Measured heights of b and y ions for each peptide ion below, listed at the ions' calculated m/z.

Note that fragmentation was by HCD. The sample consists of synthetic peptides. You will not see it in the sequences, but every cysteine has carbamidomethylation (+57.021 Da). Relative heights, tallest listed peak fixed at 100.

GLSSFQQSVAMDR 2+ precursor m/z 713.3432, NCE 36
-----
1. 171.113 45 "b2"
2. 175.119 78 "y1"
3. 258.145 21 "b3"
4. 290.146 18 "y2"
5. 421.186 22 "y3"
6. 492.223 65 "y4"
7. 591.292 32 "y5"
8. 678.324 100 "y6"
9. 806.383 90 "y7"
10. 934.441 88 "y8"
11. 1081.510 40 "y9"
12. 1168.542 26 "y10"
13. 1255.574 24 "y11"
-----

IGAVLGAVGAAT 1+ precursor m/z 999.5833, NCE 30
-----
1. 171.113 8 "b2"
2. 191.103 5 "y2"
3. 242.150 55 "b3"
4. 319.161 7 "y4"
5. 341.218 100 "b4"
6. 418.230 8 "y5"
7. 454.302 25 "b5"
8. 489.267 5 "y6"
9. 511.324 27 "b6"
10. 582.361 68 "b7"
11. 681.429 18 "b8"
12. 738.451 13 "b9"
13. 809.488 15 "b10"
14. 880.525 8 "b11"
-----

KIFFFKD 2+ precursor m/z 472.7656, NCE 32
-----
1. 134.045 10 "y1"
2. 242.186 10 "b2"
3. 262.140 100 "y2"
4. 389.255 5 "b3"
5. 409.208 70 "y3"
6. 536.323 10 "b4"
7. 556.277 35 "y4"
8. 683.392 20 "b5"
9. 703.345 75 "y5"
10. 816.429 30 "y6"
-----

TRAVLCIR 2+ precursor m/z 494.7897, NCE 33
-----
1. 175.119 73 "y1"
2. 258.156 17 "b2"
3. 271.176 14 "b5^2"
4. 288.203 9 "y2"
5. 329.193 5 "b3"
6. 351.192 8 "b6^2"
7. 428.262 13 "b4"
8. 444.266 15 "y7^2"
9. 448.234 17 "y3"
10. 541.346 31 "b5"
11. 561.318 36 "y4"
12. 660.386 31 "y5"
13. 701.376 36 "b6"
14. 731.423 100 "y6"
15. 814.460 16 "b7"
-----